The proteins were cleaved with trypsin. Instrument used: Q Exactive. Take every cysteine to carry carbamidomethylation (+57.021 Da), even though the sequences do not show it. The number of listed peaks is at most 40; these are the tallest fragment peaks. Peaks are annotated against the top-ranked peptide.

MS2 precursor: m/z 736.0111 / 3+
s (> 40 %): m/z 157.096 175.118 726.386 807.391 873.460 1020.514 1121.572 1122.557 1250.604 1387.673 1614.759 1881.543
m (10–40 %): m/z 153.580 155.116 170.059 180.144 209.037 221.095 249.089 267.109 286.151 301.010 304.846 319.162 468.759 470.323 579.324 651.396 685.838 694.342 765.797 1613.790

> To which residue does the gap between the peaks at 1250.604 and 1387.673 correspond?
That is a gap of 137.069, so it matches histidine (H) (residue mass 137.059).

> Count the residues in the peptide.
It has 18 residues.

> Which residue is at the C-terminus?
Arginine, written R.

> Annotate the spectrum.
y1 175.118; y4 579.324; y5 726.386; y6 873.460; y7 1020.514; y8 1121.572; y9 1250.604; y10 1387.673; y10^2+ 694.342; y12 1613.790; y12^2+ 807.391; b2 249.089; y2-NH3 286.151; y10-NH3^2+ 685.838; a2 221.095; internal EH 267.109

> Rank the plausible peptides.
M(ox)TGSSLPEHETFFFYLQR (confidence 99%)

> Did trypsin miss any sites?
The peptide contains none.

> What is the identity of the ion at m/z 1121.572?
It is y8 at m/z 1121.572: the last 8 residues (TFFFYLQR), charge 1+.

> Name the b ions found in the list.
b2.

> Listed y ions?
y1, y4, y5, y6, y7, y8, y9, y10 and y12.